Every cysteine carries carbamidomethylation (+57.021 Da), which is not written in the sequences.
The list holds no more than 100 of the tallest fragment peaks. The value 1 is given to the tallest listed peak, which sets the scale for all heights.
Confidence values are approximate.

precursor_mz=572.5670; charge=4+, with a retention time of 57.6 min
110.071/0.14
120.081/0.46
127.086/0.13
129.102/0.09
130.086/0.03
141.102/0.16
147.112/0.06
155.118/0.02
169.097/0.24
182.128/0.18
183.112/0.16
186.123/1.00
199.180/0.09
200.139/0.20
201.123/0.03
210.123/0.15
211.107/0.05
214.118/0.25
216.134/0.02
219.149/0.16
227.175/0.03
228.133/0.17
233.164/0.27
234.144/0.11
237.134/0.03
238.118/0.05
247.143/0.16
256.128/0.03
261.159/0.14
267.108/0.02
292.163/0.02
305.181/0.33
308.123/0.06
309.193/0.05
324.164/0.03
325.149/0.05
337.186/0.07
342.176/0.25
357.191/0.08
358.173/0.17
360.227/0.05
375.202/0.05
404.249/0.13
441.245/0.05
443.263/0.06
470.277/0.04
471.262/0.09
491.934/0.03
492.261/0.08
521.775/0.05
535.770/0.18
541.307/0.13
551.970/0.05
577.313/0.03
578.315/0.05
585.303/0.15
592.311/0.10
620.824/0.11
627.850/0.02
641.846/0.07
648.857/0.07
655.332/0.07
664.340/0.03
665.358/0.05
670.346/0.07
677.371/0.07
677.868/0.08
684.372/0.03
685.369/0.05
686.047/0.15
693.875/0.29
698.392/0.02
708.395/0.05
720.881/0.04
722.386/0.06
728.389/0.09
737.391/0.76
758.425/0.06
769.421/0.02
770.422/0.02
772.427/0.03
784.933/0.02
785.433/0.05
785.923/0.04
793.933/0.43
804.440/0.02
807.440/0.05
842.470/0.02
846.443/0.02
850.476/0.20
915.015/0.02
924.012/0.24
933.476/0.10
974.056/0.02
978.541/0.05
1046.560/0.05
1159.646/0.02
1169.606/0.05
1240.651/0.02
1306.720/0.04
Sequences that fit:
1. NVQVFLISGGFRSIVEHVASK (99%)
Calculated mass: 2286.2485 Da; Explained intensity: 64%; Source protein: Phosphoserine phosphatase (PSPH, P78330); Protein positions: 102-122; Precursor neutral mass: 2286.239 Da; Residues the ladder does not order: N1-V2, G9-I14
Fragment matches: a2 186.123, y14++ 737.391, imm. F 120.081, y15++ 793.933, y3 305.181, y13++ 693.875, int. FL-CO 233.164, b3 342.176, b2 214.118, y17++ 924.012, y16++ 850.476, int. VQ-CO 200.139, int. VQ 228.133, int. IS-H2O 183.112, int. VF 247.143, int. VF-CO 219.149, int. FL 261.159, imm. H 110.071, y4 404.249, y5 541.307, y2 234.144, y1-H2O 129.102, y14-H2O++ 728.389, int. LI-CO 199.180, y6 670.346, y1 147.112, int. VFL 360.227, b4 441.245, b3-NH3 325.149, int. QVF 375.202, b19+++ 685.369, b3-H2O 324.164, int. LI 227.175, int. HV 237.134, b6-NH3 684.372, y1-NH3 130.086, int. IS 201.123, y14+++ 491.934, y11-H2O++ 627.850, y2-H2O 216.134, y15-H2O++ 784.933, y7 769.421, int. EH 267.108

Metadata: The sample was taken from Homo sapiens. Digest: trypsin. Fragmentation technique: HCD.